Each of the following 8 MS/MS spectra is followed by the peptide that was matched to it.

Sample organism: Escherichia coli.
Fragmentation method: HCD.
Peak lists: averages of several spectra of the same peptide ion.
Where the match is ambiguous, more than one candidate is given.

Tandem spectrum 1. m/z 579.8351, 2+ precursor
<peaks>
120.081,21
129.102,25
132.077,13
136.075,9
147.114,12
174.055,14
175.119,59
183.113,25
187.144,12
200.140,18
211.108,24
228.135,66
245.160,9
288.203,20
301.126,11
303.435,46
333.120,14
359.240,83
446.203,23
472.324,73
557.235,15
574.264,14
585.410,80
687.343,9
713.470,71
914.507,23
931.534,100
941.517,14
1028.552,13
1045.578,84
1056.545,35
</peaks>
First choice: INW(diox)QLLAIR
How sure: 0.99
Bond coverage: 8 of 8
Source protein: Penicillin-binding protein activator LpoA (lpoA, P45464)
Species: Escherichia coli
Stretches of unproven order: none
Annotated peaks: y7 at 931.534; y8 at 1045.578; y3 at 359.240; y5 at 585.410; y4 at 472.324; y6 at 713.470; b2 at 228.135; y1 at 175.119; b2-NH3 at 211.108; y7-NH3 at 914.507; b3 at 446.203; y2 at 288.203; a2 at 200.140; b4-NH3 at 557.235; b4 at 574.264; internal NW(diox) at 333.120; y8-NH3 at 1028.552; b5 at 687.343

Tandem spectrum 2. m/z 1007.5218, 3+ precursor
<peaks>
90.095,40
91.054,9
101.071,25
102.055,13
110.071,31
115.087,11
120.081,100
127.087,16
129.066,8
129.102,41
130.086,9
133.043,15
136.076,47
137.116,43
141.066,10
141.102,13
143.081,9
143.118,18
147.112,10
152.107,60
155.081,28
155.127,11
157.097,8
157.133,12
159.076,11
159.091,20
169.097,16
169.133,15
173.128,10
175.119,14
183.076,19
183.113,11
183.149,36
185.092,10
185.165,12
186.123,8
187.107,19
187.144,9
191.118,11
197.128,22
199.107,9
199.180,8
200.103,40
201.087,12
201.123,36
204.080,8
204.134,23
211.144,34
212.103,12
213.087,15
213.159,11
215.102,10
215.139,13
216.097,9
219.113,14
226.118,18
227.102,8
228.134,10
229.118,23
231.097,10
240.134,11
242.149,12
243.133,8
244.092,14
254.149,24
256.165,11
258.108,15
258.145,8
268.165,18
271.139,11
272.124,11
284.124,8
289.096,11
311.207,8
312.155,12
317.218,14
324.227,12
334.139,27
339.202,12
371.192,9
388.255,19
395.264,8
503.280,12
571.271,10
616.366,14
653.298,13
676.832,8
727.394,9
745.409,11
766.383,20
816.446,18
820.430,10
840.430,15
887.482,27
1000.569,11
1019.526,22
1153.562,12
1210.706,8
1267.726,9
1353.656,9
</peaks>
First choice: AQASTHGIGK(cr)FADVAC(cam)AGPLLAAELDALGK
How sure: 0.99
Bond coverage: 18 of 29
Source protein: Phosphoglycerate kinase (pgk, P0A799)
Species: Escherichia coli
Stretches of unproven order: A1-Q2, S4-G7, G9-K10, F11-D13, V14-A17, P19-L20
Annotated peaks: F immonium at 120.081; y1-H2O at 129.102; b2 at 200.103; H immonium at 110.071; internal FAD at 334.139; y9 at 887.482; Q immonium at 101.071; y2 at 204.134; b10 at 1019.526; b8 at 766.383; y2-NH3 at 187.107; b2-NH3 at 183.076; y4 at 388.255; internal AGP at 226.118; internal GPL at 268.165; y8 at 816.446; C(cam) immonium at 133.043; y3 at 317.218; y6 at 616.366; b7 at 653.298; E immonium at 102.055; y5 at 503.280; internal PLL at 324.227; internal AGPL at 339.202; internal ALG at 242.149; internal AAE at 272.124; y10 at 1000.569; internal LAA at 256.165; internal C(cam)AG at 289.096; b3 at 271.139; y7 at 745.409; y1 at 147.112; internal GIG at 228.134; y7-H2O at 727.394; y1-NH3 at 130.086; y13 at 1267.726; y2-H2O at 186.123; b13++ at 676.832; internal PLLA at 395.264; y12 at 1210.706

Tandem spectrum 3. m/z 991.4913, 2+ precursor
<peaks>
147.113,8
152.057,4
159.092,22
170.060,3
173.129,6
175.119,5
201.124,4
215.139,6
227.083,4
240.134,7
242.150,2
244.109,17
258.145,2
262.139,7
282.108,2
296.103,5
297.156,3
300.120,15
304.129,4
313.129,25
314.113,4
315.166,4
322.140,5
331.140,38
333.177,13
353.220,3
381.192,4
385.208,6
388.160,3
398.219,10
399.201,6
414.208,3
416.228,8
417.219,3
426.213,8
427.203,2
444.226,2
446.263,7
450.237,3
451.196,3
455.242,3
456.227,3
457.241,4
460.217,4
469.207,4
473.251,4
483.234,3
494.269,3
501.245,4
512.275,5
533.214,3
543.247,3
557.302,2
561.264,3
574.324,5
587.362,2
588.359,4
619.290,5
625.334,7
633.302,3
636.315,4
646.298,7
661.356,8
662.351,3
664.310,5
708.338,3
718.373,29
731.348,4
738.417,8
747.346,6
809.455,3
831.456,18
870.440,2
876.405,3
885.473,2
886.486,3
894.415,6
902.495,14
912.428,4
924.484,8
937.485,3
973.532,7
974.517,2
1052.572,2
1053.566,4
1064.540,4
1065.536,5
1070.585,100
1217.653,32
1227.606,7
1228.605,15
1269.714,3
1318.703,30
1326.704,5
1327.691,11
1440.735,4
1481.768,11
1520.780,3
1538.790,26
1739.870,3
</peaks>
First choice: EIPSDIVYQ(deam)DDLVTAFR
How sure: 0.90
Bond coverage: 8 of 16
Source protein: Purine nucleoside phosphoramidase (hinT, P0ACE7)
Species: Escherichia coli
Stretches of unproven order: E1-I2, P3-S4, Q9-V13, T14-F16
Annotated peaks: y13-NH3 at 1538.790; y10 at 1228.605; y11 at 1327.691; a2 at 215.139; y9 at 1065.536; y11++ at 664.310; y1 at 175.119; y8-NH3++ at 460.217; y12 at 1440.735; y15 at 1739.870; y4 at 494.269; y15++ at 870.440; b4 at 427.203

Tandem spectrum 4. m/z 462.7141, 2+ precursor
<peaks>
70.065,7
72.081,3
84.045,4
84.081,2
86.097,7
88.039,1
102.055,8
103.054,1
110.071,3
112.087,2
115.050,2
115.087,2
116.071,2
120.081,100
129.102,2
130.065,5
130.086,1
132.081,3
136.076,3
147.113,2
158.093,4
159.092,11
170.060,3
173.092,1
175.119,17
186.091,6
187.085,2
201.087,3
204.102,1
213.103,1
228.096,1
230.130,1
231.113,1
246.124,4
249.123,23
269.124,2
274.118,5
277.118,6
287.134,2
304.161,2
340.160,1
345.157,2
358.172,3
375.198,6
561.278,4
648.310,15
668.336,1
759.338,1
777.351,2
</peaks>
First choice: FESWAER
How sure: 0.99
Bond coverage: 6 of 6
Source protein: Pyrimidine 5'-nucleotidase YjjG (yjjG, P0A8Y1)
Species: Escherichia coli
Stretches of unproven order: none
Annotated peaks: F immonium at 120.081; a2 at 249.123; y1 at 175.119; y5 at 648.310; W immonium at 159.092; E immonium at 102.055; y3 at 375.198; b2 at 277.118; internal SW at 274.118; internal SW-CO at 246.124; y1-NH3 at 158.093; E-H2O immonium at 84.045; y4 at 561.278; y3-NH3 at 358.172; internal AE at 201.087; y2-NH3 at 287.134; y2 at 304.161; R-NH3 immonium at 112.087; y6 at 777.351; internal SWA at 345.157; internal AE-CO at 173.092; y6-H2O at 759.338

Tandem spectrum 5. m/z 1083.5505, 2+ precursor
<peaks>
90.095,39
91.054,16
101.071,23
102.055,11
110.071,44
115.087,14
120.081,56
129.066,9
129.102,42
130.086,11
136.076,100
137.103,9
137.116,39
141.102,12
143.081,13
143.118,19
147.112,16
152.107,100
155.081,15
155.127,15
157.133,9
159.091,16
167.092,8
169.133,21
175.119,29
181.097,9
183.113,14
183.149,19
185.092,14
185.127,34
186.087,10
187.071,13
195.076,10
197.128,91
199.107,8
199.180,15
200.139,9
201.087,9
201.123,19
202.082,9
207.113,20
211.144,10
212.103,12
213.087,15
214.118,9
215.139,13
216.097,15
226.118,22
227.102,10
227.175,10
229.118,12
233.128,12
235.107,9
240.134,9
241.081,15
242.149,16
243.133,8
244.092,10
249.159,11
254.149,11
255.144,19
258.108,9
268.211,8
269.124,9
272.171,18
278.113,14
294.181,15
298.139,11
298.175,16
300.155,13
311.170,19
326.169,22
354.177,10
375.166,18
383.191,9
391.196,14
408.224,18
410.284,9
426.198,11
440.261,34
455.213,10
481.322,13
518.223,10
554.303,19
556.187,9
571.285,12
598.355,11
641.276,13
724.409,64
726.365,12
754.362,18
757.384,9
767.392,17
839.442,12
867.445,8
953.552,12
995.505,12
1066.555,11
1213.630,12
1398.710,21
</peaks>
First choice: AADNK(cr)SLGQFNLDGINPAPR
How sure: 0.99
Bond coverage: 11 of 19
Source protein: Chaperone protein DnaK (dnaK, P0A6Y8)
Species: Escherichia coli
Stretches of unproven order: N4-L7, G8-Q9, N11-L12, G14-I15, P17-A18
Annotated peaks: y7 at 724.409; F immonium at 120.081; y4 at 440.261; y1 at 175.119; Q immonium at 101.071; y13 at 1398.710; y5 at 554.303; y2-NH3 at 255.144; y2 at 272.171; a2 at 115.087; b2 at 143.081; y11 at 1213.630; y8 at 839.442; y10 at 1066.555; b3 at 258.108

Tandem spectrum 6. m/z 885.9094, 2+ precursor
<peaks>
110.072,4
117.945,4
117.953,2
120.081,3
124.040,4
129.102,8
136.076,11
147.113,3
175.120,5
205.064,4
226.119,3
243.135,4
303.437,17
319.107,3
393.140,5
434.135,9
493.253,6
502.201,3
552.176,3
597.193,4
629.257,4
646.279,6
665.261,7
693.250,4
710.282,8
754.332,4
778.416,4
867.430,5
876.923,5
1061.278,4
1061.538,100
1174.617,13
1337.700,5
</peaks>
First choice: GM(ox)NDYLPGETAIW(kyn)QR
How sure: 0.99
Bond coverage: 8 of 14
Source protein: Histidine--tRNA ligase (hisS, P60906)
Species: Escherichia coli
Stretches of unproven order: G1-M2, P7-E9, T10-I12, W13-Q14
Annotated peaks: y9 at 1061.538; y10 at 1174.617; Y immonium at 136.076; b4 at 434.135; b6 at 710.282; y3 at 493.253; b6-CH4SO at 646.279; y1 at 175.120; y11 at 1337.700; internal NDY at 393.140; b6-NH3 at 693.250; b2 at 205.064; y6 at 778.416; b5 at 597.193; b3 at 319.107

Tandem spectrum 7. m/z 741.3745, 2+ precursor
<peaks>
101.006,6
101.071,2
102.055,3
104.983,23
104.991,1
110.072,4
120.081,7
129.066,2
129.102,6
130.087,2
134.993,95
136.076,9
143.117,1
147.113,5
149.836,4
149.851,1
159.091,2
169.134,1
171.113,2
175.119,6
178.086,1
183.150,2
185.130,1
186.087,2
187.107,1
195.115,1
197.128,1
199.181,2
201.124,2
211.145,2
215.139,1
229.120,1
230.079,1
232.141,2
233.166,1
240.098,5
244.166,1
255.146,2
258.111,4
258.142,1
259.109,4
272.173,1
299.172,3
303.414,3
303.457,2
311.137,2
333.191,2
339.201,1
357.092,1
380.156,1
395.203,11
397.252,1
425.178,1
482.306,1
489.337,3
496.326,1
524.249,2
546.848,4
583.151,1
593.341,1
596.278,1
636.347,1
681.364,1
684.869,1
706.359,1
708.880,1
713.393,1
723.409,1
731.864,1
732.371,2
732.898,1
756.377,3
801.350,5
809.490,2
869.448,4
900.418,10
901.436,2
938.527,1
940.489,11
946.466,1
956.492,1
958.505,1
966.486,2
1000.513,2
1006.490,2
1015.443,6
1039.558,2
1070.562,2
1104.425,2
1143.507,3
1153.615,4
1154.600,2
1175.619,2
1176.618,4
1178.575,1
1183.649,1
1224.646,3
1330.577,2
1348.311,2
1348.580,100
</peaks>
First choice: EQANVALM(diox)FLTGR
How sure: 0.90
Bond coverage: 10 of 12
Source protein: Aerobic respiration control protein ArcA (arcA, P0A9Q1)
Species: Escherichia coli
Stretches of unproven order: E1-Q2, F9-L10
Annotated peaks: y8 at 940.489; F immonium at 120.081; y1 at 175.119; b2-H2O at 240.098; y7 at 869.448; y10 at 1153.615; b2 at 258.111; y11 at 1224.646; a1 at 102.055; y6 at 756.377; b5-H2O at 524.249; precursor-H2O++ at 732.371; y10 isotope at 1154.600; y9 at 1039.558; Q immonium at 101.071; b3-H2O at 311.137; y2 at 232.141; y3 at 333.191; y5 at 593.341; b4-H2O at 425.178; b6-NH3 at 596.278

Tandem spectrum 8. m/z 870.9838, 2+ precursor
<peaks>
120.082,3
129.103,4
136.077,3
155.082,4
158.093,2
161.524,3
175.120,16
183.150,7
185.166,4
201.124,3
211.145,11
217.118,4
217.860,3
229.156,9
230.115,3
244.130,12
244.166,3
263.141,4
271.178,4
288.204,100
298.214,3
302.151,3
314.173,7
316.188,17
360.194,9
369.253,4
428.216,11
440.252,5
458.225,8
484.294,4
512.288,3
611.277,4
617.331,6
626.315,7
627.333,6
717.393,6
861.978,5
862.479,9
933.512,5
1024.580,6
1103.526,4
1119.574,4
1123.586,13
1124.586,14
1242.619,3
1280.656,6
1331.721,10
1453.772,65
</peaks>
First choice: LAIALREQESNLDLR
How sure: 0.90
Bond coverage: 5 of 14
Source protein: Protein YchN (ychN, P0AB52)
Species: Escherichia coli
Stretches of unproven order: L1-I3, L5-E9, S10-D13
Annotated peaks: y2 at 288.204; b13 at 1453.772; y1 at 175.120; precursor-NH3++ at 862.479; y6 at 717.393; b9 at 1024.580; precursor-H2O++ at 861.978; y2-NH3 at 271.178; b4 at 369.253; y10-NH3 at 1242.619; b3 at 298.214; y1-NH3 at 158.093